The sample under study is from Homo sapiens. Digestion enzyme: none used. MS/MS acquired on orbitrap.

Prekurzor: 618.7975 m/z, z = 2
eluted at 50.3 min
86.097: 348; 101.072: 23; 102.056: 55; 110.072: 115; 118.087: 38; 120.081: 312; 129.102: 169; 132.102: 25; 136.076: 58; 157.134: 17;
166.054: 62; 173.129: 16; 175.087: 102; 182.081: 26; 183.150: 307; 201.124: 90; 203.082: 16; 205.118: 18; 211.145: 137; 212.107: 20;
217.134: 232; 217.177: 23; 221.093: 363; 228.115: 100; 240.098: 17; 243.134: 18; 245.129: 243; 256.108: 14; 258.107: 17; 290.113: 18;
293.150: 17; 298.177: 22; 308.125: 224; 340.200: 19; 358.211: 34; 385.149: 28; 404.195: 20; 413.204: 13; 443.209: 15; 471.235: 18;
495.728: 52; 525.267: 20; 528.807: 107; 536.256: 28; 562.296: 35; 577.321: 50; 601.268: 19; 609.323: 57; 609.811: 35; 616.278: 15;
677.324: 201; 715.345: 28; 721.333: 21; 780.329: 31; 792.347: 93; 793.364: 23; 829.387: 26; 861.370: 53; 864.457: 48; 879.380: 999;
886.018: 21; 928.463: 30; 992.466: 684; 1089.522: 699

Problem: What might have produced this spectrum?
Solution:
#1 FPISDDRNSSV - confident, 99%

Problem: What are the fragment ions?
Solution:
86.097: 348 imm(L/I); 101.072: 23 ?; 102.056: 55 ?; 110.072: 115 ?; 118.087: 38 y1; 120.081: 312 imm(F); 129.102: 169 ?; 132.102: 25 ?; 136.076: 58 ?; 157.134: 17 ?;
166.054: 62 ?; 173.129: 16 internal-IS-CO; 175.087: 102 ?; 182.081: 26 ?; 183.150: 307 internal-PI-CO; 201.124: 90 internal-IS; 203.082: 16 ?; 205.118: 18 y2; 211.145: 137 internal-PI; 212.107: 20 ?;
217.134: 232 a2; 217.177: 23 ?; 221.093: 363 ?; 228.115: 100 ?; 240.098: 17 ?; 243.134: 18 ?; 245.129: 243 b2; 256.108: 14 ?; 258.107: 17 ?; 290.113: 18 ?;
293.150: 17 ?; 298.177: 22 internal-PIS; 308.125: 224 ?; 340.200: 19 b3-H2O; 358.211: 34 b3; 385.149: 28 ?; 404.195: 20 ?; 413.204: 13 internal-PISD; 443.209: 15 ?; 471.235: 18 ?;
495.728: 52 ?; 525.267: 20 ?; 528.807: 107 ?; 536.256: 28 y10-H2O++; 562.296: 35 y5; 577.321: 50 ?; 601.268: 19 ?; 609.323: 57 ?; 609.811: 35 ?; 616.278: 15 ?;
677.324: 201 y6; 715.345: 28 ?; 721.333: 21 ?; 780.329: 31 ?; 792.347: 93 y7; 793.364: 23 ?; 829.387: 26 ?; 861.370: 53 y8-H2O; 864.457: 48 ?; 879.380: 999 y8;
886.018: 21 ?; 928.463: 30 ?; 992.466: 684 y9; 1089.522: 699 y10

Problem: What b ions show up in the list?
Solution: b2 and b3.